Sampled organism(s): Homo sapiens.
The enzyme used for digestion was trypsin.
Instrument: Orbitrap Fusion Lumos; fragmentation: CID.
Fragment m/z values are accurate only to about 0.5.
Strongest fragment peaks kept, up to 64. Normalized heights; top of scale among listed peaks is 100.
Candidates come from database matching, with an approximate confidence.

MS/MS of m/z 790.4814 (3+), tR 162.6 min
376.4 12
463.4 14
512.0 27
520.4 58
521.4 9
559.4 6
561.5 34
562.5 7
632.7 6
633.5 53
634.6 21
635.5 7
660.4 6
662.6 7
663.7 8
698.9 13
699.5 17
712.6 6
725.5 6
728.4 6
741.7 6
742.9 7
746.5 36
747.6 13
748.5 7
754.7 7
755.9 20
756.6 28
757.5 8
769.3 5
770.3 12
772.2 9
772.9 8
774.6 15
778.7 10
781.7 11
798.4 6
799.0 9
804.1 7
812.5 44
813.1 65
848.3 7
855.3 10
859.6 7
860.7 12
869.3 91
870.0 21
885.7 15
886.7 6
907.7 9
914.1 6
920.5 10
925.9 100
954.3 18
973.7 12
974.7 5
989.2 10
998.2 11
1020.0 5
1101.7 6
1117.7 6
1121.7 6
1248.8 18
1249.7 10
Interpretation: [TMT6plex]-ITTVIQHVFQNLILGSK[TMT6plex] [very high]
Elemental formula: C104[13C]8H187N25[15N]2O28
Calculated monoisotopic mass: 2368.4248 Da
Precursor error: -1.0 ppm
Backbone bonds with an ion: 11 of 16
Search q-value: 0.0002
Organism: Homo sapiens
Matched peaks:
376.4 12 y1
463.4 14 y2
512.0 27 b7^2
520.4 58 y3
521.4 9 y3 M+1
559.4 6 unassigned
561.5 34 b8^2
562.5 7 unassigned
632.7 6 unassigned
633.5 53 y4
634.6 21 y4 M+1
635.5 7 unassigned
660.4 6 unassigned
662.6 7 unassigned
663.7 8 unassigned
698.9 13 b10^2
699.5 17 unassigned
712.6 6 unassigned
725.5 6 unassigned
728.4 6 unassigned
741.7 6 unassigned
742.9 7 unassigned
746.5 36 y5
747.6 13 y5 M+1
748.5 7 unassigned
754.7 7 unassigned
755.9 20 b11^2
756.6 28 unassigned
757.5 8 unassigned
769.3 5 unassigned
770.3 12 unassigned
772.2 9 unassigned
772.9 8 unassigned
774.6 15 unassigned
778.7 10 unassigned
781.7 11 unassigned
798.4 6 unassigned
799.0 9 unassigned
804.1 7 unassigned
812.5 44 b12^2
813.1 65 unassigned
848.3 7 unassigned
855.3 10 unassigned
859.6 7 y6
860.7 12 unassigned
869.3 91 b13^2
870.0 21 unassigned
885.7 15 b6
886.7 6 b6 M+1
907.7 9 unassigned
914.1 6 unassigned
920.5 10 unassigned
925.9 100 b14^2
954.3 18 b15^2
973.7 12 y7
974.7 5 y7 M+1
989.2 10 unassigned
998.2 11 unassigned
1020.0 5 unassigned
1101.7 6 y8
1117.7 6 unassigned
1121.7 6 b8
1248.8 18 y9
1249.7 10 y9 M+1